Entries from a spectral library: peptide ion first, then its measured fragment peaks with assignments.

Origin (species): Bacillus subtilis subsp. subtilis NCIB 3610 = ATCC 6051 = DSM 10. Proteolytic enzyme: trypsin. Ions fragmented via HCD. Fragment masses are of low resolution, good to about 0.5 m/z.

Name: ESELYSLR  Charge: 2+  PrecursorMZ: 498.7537
201.13	12	?
203.14	4	?
215.14	5	?
217.15	9	b2
226.11	5	?
227.18	4	?
229.14	9	?
231.16	4	?
243.13	5	?
244.10	13	?
245.11	6	?
249.13	5	?
269.68	8	?
271.21	6	y2-NH3
282.09	5	?
283.15	4	?
284.10	5	?
286.27	4	?
288.21	10	y2
300.14	4	?
302.10	15	?
303.12	5	?
310.11	13	?
328.13	22	b3-H2O
329.13	4	?
346.12	8	b3
357.20	6	y3-H2O
358.12	5	?
372.19	4	?
373.21	7	?
374.40	5	?
375.22	65	y3
376.25	10	y3+i
386.08	6	?
395.19	7	?
401.04	5	?
402.09	5	?
413.11	7	?
432.81	7	?
441.16	9	b4-H2O
471.10	6	?
481.10	5	?
482.20	5	?
488.13	4	?
520.13	7	?
521.24	4	?
538.23	100	y4
539.25	17	y4+i
547.16	7	?
576.20	9	?
577.28	13	?
578.29	5	?
634.06	4	?
651.26	40	y5
652.26	10	y5+i
676.33	4	?
762.29	7	?
763.34	7	?
780.34	20	y6
781.51	7	y6+i
794.27	5	?
864.41	7	?
865.60	7	?
867.32	7	?
Probability correct: 0.99

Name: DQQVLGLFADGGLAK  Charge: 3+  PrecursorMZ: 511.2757
201.06	17	y2-NH3
215.19	14	?
217.16	17	?
218.11	17	y2
219.09	16	?
227.15	18	?
228.12	18	?
235.09	16	?
240.14	16	?
244.04	25	b2
245.10	17	?
265.11	24	?
268.11	15	?
270.05	17	?
284.07	20	?
285.13	16	?
293.01	21	?
294.09	17	?
299.16	23	?
339.22	19	?
355.03	19	b3-NH3
361.14	31	?
362.16	19	?
364.01	30	?
372.09	29	b3
381.14	16	?
382.12	15	?
383.11	14	?
384.03	18	?
389.91	37	y8^2
397.25	26	?
398.15	63	?
410.28	14	?
412.16	40	?
414.15	15	?
417.00	18	?
426.22	14	?
440.24	32	?
445.22	39	y5
457.14	15	?
460.27	29	?
461.25	23	?
466.17	21	?
471.22	20	b4
483.24	44	?
488.24	25	?
493.17	50	?
494.17	30	?
560.31	72	y6
561.27	92	?
562.24	69	?
563.26	18	?
619.22	23	?
620.16	28	?
631.25	100	y7
632.24	25	y7+i
641.27	37	b6
642.28	15	b6+i
674.29	27	?
675.25	25	?
709.22	15	?
754.26	31	b7
778.21	54	?
779.31	17	?
Probability correct: 0.99

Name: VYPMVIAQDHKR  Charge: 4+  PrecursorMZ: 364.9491
201.19	14	?
204.06	9	?
216.07	8	?
219.15	9	?
220.77	9	?
227.10	22	?
229.13	15	?
234.17	24	?
235.22	24	?
242.15	10	?
246.32	13	?
251.13	7	?
252.08	7	?
255.20	15	?
257.15	5	?
258.23	7	?
263.13	16	b2
266.16	12	?
270.18	7	?
284.09	11	?
302.16	10	?
303.21	6	?
312.43	7	?
321.24	6	?
324.73	15	?
328.03	10	?
329.11	7	?
333.17	6	?
333.82	10	?
337.20	11	?
338.20	7	?
342.21	10	b3-H2O or y5^2
347.20	29	?
348.19	7	?
355.95	23	?
359.25	27	?
360.20	20	?
368.95	11	?
377.09	6	?
377.85	35	y6^2
383.16	15	?
412.13	5	?
425.96	7	?
430.30	6	?
434.27	14	y7^2
440.23	14	y3
448.26	18	?
457.18	9	?
458.20	10	?
467.09	13	?
472.30	12	?
475.16	15	?
484.23	9	?
511.16	18	?
529.16	6	?
547.24	23	?
555.22	14	y4
559.20	100	?
566.23	8	?
582.17	23	?
588.32	21	?
646.29	11	?
683.34	8	y5
754.29	12	y6
Probability correct: 0.99